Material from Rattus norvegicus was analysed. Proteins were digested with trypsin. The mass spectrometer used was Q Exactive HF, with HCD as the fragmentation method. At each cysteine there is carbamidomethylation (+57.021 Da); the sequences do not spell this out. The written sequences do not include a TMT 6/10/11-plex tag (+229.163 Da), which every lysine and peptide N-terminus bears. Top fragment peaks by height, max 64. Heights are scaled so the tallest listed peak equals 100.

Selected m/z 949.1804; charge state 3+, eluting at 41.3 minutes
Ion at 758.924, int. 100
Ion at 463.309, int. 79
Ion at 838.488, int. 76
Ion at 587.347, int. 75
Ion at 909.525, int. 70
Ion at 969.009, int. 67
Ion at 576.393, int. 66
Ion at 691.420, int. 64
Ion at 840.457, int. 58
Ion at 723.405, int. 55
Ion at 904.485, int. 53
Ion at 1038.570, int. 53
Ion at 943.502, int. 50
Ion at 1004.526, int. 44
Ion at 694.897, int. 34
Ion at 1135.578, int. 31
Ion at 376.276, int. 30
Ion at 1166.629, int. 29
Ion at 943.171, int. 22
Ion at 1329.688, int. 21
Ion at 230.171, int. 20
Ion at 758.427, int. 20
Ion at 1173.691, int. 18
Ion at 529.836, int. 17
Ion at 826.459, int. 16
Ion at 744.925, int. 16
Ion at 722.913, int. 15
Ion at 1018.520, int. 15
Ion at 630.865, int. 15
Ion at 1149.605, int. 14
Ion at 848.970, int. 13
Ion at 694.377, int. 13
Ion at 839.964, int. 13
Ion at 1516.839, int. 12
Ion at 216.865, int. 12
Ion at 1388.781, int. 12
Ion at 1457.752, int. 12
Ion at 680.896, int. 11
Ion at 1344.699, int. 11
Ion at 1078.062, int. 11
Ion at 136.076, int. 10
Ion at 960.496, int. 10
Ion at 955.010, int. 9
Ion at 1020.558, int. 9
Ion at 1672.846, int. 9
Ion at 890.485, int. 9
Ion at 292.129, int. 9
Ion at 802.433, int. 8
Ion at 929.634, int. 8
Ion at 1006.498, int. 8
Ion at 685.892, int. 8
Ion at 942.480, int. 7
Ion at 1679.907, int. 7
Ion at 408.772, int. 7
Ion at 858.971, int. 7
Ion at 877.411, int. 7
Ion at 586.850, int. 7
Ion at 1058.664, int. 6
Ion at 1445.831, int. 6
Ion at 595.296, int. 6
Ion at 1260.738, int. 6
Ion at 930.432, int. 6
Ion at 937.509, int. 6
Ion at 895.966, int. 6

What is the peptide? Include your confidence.
KQTIEN[+0.9840]SQGAYQEAFDISK
Probability correct: 99%
Close rivals: none found

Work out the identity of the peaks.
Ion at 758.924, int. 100 b10++
Ion at 463.309, int. 79 y2
Ion at 838.488, int. 76 y5
Ion at 587.347, int. 75 b6++
Ion at 909.525, int. 70 y6
Ion at 969.009, int. 67 b13++
Ion at 576.393, int. 66 y3
Ion at 691.420, int. 64 y4
Ion at 840.457, int. 58 b11++
Ion at 723.405, int. 55 b9++
Ion at 904.485, int. 53 b12++
Ion at 1038.570, int. 53 y7
Ion at 943.502, int. 50 parent-NH3+++
Ion at 1004.526, int. 44 b14++
Ion at 694.897, int. 34 b8++
Ion at 1135.578, int. 31 b16++
Ion at 376.276, int. 30 y1
Ion at 1166.629, int. 29 y8
Ion at 943.171, int. 22 parent-H2O+++
Ion at 1329.688, int. 21 y9
Ion at 230.171, int. 20 intact tag
Ion at 758.427, int. 20 ?
Ion at 1173.691, int. 18 b6
Ion at 529.836, int. 17 b5++
Ion at 826.459, int. 16 ?
Ion at 744.925, int. 16 ?
Ion at 722.913, int. 15 ?
Ion at 1018.520, int. 15 ?
Ion at 630.865, int. 15 b7++
Ion at 1149.605, int. 14 y8-NH3
Ion at 848.970, int. 13 ?
Ion at 694.377, int. 13 ?
Ion at 839.964, int. 13 ?
Ion at 1516.839, int. 12 b10
Ion at 216.865, int. 12 ?
Ion at 1388.781, int. 12 b8
Ion at 1457.752, int. 12 y11
Ion at 680.896, int. 11 ?
Ion at 1344.699, int. 11 ?
Ion at 1078.062, int. 11 b15++
Ion at 136.076, int. 10 Imm-Y
Ion at 960.496, int. 10 b13-NH3++
Ion at 955.010, int. 9 ?
Ion at 1020.558, int. 9 y7-H2O
Ion at 1672.846, int. 9 y13
Ion at 890.485, int. 9 ?
Ion at 292.129, int. 9 int(YQ)
Ion at 802.433, int. 8 ?
Ion at 929.634, int. 8 ?
Ion at 1006.498, int. 8 y16-H2O++
Ion at 685.892, int. 8 b8-H2O++
Ion at 942.480, int. 7 ?
Ion at 1679.907, int. 7 b11
Ion at 408.772, int. 7 b3++
Ion at 858.971, int. 7 ?
Ion at 877.411, int. 7 ?
Ion at 586.850, int. 7 ?
Ion at 1058.664, int. 6 b5
Ion at 1445.831, int. 6 ?
Ion at 595.296, int. 6 ?
Ion at 1260.738, int. 6 ?
Ion at 930.432, int. 6 ?
Ion at 937.509, int. 6 ?
Ion at 895.966, int. 6 b12-NH3++

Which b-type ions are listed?
b3, b5, b6, b7, b8, b9, b10, b11, b12, b13, b14, b15 and b16.

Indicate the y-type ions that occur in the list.
y1, y2, y3, y4, y5, y6, y7, y8, y9, y11 and y13.

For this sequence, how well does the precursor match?
The calculated m/z equals 949.1777; accordingly, the error equals +2.8 ppm.